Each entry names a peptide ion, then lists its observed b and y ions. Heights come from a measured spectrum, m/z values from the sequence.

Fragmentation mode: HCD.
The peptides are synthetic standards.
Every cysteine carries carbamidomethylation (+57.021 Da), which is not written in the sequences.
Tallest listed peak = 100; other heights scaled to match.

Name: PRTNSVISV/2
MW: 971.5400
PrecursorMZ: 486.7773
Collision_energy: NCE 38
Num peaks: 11
118.086 29 y1
205.118 74 y2
235.130 2 b4²⁺
254.161 8 b2
278.646 13 b5²⁺
355.209 2 b3
469.252 9 b4
556.284 86 b5
655.352 100 b6
768.436 24 b7
855.468 3 b8

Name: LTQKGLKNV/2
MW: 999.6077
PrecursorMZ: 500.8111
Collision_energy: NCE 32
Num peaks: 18
118.086 14 y1
215.139 65 b2
232.129 68 y2
321.203 3 b6²⁺
343.198 16 b3
360.224 43 y3
393.745 16 y7²⁺
442.272 66 b8²⁺
444.269 82 y8²⁺
471.293 8 b4
473.308 8 y4
528.314 38 b5
530.330 57 y5
641.398 69 b6
658.425 100 y6
786.483 44 y7
883.536 6 b8
887.531 53 y8

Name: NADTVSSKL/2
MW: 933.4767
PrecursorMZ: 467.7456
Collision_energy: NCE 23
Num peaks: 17
132.102 9 y1
186.087 62 b2
260.197 7 y2
301.114 10 b3
317.692 2 y6²⁺
347.229 8 y3
402.162 10 b4
410.724 2 y8²⁺
434.261 45 y4
501.230 5 b5
533.329 24 y5
588.262 2 b6
634.377 33 y6
675.294 1 b7
749.404 100 y7
803.389 3 b8
820.441 13 y8

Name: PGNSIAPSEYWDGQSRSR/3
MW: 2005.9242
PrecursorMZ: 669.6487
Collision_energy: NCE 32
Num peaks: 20
155.081 21 b2
175.119 4 y1
262.151 2 y2
269.124 25 b3
345.686 22 y6²⁺
356.156 19 b4
469.241 2 b5
496.239 1 y8²⁺
540.278 4 b6
577.771 8 y9²⁺
642.292 2 y10²⁺
685.808 4 y11²⁺
690.364 28 y6
734.334 80 y12²⁺
769.853 100 y13²⁺
805.391 2 y7
826.395 32 y14²⁺
869.911 26 y15²⁺
926.932 22 y16²⁺
955.443 42 y17²⁺

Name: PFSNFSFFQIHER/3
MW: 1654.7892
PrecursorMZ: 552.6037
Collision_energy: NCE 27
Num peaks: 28
175.119 10 y1
221.114 10 y3²⁺
245.128 27 b2
277.656 4 y4²⁺
304.162 16 y2
332.160 8 b3
341.685 2 y5²⁺
415.219 23 y6²⁺
441.220 56 y3
446.203 10 b4
488.754 11 y7²⁺
532.270 18 y8²⁺
554.305 45 y4
593.272 11 b5
605.804 24 y9²⁺
662.825 18 y10²⁺
680.304 12 b6
682.363 51 y5
706.341 100 y11²⁺
741.346 2 b12²⁺
779.875 57 y12²⁺
827.372 19 b7
829.432 44 y6
974.441 2 b8
976.500 23 y7
1063.532 26 y8
1102.499 5 b9
1210.600 6 y9